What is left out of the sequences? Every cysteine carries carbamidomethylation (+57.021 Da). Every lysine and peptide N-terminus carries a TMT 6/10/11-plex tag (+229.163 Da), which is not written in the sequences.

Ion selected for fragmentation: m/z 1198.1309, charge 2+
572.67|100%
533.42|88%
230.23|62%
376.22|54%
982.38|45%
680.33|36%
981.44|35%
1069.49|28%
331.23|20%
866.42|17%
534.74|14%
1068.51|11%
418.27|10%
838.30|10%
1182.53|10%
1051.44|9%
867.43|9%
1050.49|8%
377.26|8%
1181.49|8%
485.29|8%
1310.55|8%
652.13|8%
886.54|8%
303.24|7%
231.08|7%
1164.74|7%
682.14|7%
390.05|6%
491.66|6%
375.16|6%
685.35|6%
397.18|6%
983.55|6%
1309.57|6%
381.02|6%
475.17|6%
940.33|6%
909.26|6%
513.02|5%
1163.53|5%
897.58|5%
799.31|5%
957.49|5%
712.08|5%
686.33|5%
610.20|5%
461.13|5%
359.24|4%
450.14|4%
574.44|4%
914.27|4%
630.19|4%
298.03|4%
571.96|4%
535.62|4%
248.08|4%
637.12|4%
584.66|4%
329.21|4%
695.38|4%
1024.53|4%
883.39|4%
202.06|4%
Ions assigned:
y1 +K: 376.22
y4 +LPV: 685.35
y6 +SN: 886.54
y7 +A: 957.49
b1 +T: 331.23
b2 +S: 418.27
b3 +D: 533.42
b4 +F: 680.33
b5 +W: 866.42
b6 +D: 981.44
b7 +S: 1068.51
b8 +L: 1181.49
b9 +Q: 1309.57
y1-NH3: 359.24
b7-H2O: 1050.49
b7-NH3: 1051.44
b8-H2O: 1163.53
a1: 303.24
a5: 838.30
y1 M+1: 377.26
b5 M+1: 867.43
Top candidate: TSDFWDSLQEASNLPVK
Match confidence: almost certain
Intensity explained: 45% | Source protein: Glutamyl aminopeptidase (Enpep, P16406) | Location: 508-524 | Taxon: Mus musculus | Observed mass: 2394.247 Da | Residues the ladder does not order: S12-N13, L14-V16

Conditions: The sample was sourced from Mus musculus. Mice were treated with chemotherapy (doxorubicin, cyclophosphamide and paclitaxel) to relate intestinal inflammation, gut microbiome changes and cognitive changes. Proteins were quantified in one TMT multiplex combining treated and control samples, split into basic-pH super-fractions. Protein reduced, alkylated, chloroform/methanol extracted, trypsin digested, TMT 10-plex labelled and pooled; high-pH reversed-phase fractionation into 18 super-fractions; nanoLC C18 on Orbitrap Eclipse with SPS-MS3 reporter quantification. Proteins were proteolysed with trypsin. Data acquired on Orbitrap Eclipse. MS2 resolution: low (0.5 m/z tolerance).